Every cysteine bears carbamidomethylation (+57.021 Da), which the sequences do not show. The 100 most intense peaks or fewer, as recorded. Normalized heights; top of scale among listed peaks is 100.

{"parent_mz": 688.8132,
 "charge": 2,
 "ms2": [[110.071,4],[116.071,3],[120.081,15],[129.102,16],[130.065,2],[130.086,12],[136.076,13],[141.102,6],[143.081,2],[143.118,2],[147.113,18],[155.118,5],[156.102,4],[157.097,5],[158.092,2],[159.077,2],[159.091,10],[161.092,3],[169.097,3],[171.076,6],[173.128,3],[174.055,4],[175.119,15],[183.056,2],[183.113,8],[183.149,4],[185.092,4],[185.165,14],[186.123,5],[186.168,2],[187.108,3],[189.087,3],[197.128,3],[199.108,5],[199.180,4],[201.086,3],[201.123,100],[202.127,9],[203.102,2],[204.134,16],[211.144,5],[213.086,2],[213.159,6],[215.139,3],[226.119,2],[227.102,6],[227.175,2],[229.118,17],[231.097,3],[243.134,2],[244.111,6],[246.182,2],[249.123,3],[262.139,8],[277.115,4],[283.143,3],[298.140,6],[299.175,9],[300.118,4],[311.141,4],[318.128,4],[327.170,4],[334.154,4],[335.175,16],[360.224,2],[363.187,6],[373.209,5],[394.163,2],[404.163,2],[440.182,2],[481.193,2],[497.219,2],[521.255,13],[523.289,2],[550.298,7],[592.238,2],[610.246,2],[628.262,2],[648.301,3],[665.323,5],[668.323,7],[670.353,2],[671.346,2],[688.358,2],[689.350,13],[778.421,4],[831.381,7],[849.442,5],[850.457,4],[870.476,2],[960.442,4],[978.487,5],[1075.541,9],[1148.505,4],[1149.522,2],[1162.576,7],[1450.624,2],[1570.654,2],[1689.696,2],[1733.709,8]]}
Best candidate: DISTEYFWMGK (confidence 99%)
Modifications: none
Chemical formula: C64H89N13O19S
Precursor mass error: +0.0 ppm
Intensity explained: 53%
Residues whose order the peaks leave open: D1-I2, S3-E5
Peak assignments:
| m/z | ion |
|---|---|
| 120.081 | imm(F) |
| 129.102 | y1-H2O+ |
| 130.086 | y1-NH3+ |
| 136.076 | imm(Y) |
| 147.113 | y1+ |
| 159.091 | imm(W) |
| 161.092 | int. ST-CO |
| 171.076 | int. ST-H2O |
| 186.123 | y2-H2O+ |
| 187.108 | y2-NH3+ |
| 189.087 | int. ST |
| 201.123 | a2+ |
| 202.127 | a2+ M+1 |
| 203.102 | int. TE-CO |
| 204.134 | y2+ |
| 213.086 | int. TE-H2O |
| 229.118 | b2+ |
| 231.097 | int. TE |
| 283.143 | int. YF-CO |
| 298.140 | b3-H2O+ |
| 311.141 | int. YF |
| 318.128 | int. WM |
| 334.154 | int. FW |
| 335.175 | y3+ |
| 394.163 | int. TEY |
| 440.182 | int. EYF |
| 481.193 | int. STEY |
| 497.219 | int. YFW |
| 521.255 | y4+ |
| 628.262 | int. YFWM |
| 668.323 | y5+ |
| 831.381 | y6+ |
| 1148.505 | y9+ |

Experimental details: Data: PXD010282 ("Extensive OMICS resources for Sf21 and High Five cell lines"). The study covers Spodoptera frugiperda and Trichoplusia ni. Conditions of this sample: strain: Sf21; material: cells; extract: tryptic peptides, high pH reversed-phase prefractionated; method: MaxQuant Andromeda peak list, HCD FTMS. Digestion protease: trypsin. Fragment peaks have been charge-reduced to 1+ wherever their charge could be determined.